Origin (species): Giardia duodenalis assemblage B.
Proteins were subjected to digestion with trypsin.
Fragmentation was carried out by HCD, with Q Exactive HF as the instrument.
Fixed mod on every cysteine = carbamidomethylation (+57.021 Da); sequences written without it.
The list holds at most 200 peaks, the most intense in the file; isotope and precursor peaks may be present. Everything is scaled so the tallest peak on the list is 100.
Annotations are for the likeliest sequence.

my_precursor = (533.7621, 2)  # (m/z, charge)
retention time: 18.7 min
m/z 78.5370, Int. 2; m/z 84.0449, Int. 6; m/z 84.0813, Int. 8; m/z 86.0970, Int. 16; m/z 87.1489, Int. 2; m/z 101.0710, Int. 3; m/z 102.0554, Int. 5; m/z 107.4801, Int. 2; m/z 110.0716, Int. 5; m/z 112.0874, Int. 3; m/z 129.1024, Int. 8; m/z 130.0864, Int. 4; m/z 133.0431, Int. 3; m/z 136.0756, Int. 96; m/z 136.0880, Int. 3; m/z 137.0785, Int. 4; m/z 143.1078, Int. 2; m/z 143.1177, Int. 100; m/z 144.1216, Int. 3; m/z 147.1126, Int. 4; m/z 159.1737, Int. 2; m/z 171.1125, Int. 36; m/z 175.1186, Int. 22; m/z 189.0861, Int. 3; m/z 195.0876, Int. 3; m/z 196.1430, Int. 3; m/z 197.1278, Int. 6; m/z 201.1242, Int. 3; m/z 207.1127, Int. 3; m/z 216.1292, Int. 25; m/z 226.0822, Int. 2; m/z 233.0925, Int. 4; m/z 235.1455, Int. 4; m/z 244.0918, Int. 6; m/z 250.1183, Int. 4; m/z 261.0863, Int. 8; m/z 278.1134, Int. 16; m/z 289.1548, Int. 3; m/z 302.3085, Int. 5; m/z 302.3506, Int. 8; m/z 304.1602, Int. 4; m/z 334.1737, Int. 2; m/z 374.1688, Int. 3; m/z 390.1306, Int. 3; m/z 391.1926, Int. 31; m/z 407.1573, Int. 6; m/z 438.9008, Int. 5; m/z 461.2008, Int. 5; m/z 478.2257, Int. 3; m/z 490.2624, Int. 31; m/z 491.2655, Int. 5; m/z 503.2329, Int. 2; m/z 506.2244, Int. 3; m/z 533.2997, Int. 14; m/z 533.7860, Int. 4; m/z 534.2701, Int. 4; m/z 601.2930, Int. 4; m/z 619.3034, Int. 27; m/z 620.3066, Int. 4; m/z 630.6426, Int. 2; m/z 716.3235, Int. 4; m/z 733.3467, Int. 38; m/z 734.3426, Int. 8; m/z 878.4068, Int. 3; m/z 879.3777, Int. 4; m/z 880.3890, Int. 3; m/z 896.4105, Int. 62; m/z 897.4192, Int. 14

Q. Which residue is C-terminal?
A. R, arginine.

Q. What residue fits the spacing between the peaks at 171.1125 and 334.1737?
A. Here the gap is 163.0612, a match for tyrosine (Y) with its residue mass of 163.0633.

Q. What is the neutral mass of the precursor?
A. 1065.510 Da, the result of (m/z minus 1.00728) times 2.

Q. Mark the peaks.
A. 175.12 -> y1; 304.16 -> y2; 391.19 -> y3; 490.26 -> y4; 619.30 -> y5; 733.35 -> y6; 896.41 -> y7; 171.11 -> b2; 334.17 -> b3; 374.17 -> y3-NH3; 601.29 -> y5-H2O; 716.32 -> y6-NH3; 878.41 -> y7-H2O; 879.38 -> y7-NH3; 143.12 -> a2; 226.08 -> internal NE-H2O; 244.09 -> internal NE; 250.12 -> internal YN-CO; 278.11 -> internal YN; 407.16 -> internal YNE; 506.22 -> internal VYNE; 84.04 -> immonium E-H2O; 102.06 -> immonium E; 112.09 -> immonium R-NH3; 136.08 -> immonium Y; 137.08 -> immonium Y isotope; 144.12 -> a2 isotope; 491.27 -> y4 isotope; 620.31 -> y5 isotope; 880.39 -> y7-NH3 isotope; 897.42 -> y7 isotope

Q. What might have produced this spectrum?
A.
1. AVYNEVSER [almost certain, 99%]

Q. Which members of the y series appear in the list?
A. y1, y2, y3, y4, y5, y6 and y7.

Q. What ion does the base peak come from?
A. For m/z 143.1177, the assignment is a2: the first 2 residues (AV), charge 1+, minus CO.